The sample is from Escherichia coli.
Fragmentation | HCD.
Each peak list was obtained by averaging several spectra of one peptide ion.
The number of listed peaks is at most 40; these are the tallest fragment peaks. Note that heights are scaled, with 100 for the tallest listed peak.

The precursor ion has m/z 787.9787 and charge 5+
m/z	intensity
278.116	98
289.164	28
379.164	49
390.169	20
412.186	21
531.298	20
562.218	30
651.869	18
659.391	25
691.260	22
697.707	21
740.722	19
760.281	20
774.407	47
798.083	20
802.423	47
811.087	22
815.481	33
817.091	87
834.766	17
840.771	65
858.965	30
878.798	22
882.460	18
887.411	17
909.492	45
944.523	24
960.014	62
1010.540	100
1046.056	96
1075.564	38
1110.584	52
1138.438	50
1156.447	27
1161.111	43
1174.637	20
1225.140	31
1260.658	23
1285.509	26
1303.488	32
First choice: NYTPYEGDESFLAGATEATTTLWDKVMEGVKLENR
Probability: 99%
Also possible: none
PTMs: none | Monoisotopic mass: 3934.8571 Da | Intensity explained: 89% | Bonds covered: 22 of 34 | Stretches of unproven order: N1-Y2, P4-S10, F11-L12, W23-D24, G29-V30, L32-E33, N34-R35
Ions assigned:
278.116 b2
289.164 y2
379.164 b3
390.169 internal PYE
531.298 y4
562.218 internal PYEGD
651.869 y11²⁺
659.391 y5
691.260 internal PYEGDE
697.707 y18³⁺
740.722 y19³⁺
774.407 y20³⁺
798.083 y21³⁺
802.423 y13²⁺
815.481 y7
817.091 y22³⁺
840.771 y23³⁺
858.965 y14²⁺
909.492 y15²⁺
944.523 y8
960.014 y16²⁺
1010.540 y17²⁺
1046.056 y18²⁺
1075.564 y9
1110.584 y19²⁺
1138.438 b10-H2O
1156.447 b10
1161.111 y20²⁺
1174.637 y10
1225.140 y22²⁺
1260.658 y23²⁺
1285.509 b11-H2O